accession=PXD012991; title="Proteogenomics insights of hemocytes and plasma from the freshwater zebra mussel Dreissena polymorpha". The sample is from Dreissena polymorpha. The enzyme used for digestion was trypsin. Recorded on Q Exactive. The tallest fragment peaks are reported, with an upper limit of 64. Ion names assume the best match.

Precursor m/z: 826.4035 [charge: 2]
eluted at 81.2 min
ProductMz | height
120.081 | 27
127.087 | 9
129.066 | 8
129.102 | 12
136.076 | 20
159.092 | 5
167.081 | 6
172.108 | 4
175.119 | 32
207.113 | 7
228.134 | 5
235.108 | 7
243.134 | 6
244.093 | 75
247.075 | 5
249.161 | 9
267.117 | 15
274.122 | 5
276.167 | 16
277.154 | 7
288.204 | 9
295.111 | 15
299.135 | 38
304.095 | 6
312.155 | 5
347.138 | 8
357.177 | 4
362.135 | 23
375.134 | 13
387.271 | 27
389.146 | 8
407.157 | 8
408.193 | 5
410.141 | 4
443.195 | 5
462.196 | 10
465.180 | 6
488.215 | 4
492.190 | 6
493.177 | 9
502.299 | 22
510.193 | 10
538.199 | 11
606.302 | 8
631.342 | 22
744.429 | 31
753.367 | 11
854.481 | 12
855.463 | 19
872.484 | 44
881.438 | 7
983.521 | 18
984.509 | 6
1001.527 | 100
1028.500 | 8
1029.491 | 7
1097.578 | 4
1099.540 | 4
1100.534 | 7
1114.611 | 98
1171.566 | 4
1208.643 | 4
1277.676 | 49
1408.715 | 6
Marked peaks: -
Proposed peptide: no peptide assigned
Precursor neutral mass: 1650.792 Da